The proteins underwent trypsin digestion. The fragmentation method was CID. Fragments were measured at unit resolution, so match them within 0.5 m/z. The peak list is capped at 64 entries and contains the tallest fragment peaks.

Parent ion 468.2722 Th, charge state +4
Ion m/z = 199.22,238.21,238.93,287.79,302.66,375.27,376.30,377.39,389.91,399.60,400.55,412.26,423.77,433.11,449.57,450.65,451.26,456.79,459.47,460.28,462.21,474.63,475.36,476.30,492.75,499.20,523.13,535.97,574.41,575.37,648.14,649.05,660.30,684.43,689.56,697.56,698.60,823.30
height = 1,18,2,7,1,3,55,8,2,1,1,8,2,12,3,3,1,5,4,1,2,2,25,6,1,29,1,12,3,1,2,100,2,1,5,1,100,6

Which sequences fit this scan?
[+229.1629]-VGTPHFMAPEVVK[+229.1629], 98%

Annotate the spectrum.
mz,ion
238.21,y2^2
287.79,y3^2
376.30,y1
377.39,y1 13C
459.47,a3
475.36,y2
476.30,y2 13C
535.97,b8^2
574.41,y3
575.37,y3 13C
649.05,b10^2
689.56,b11-H2O^2
698.60,b11^2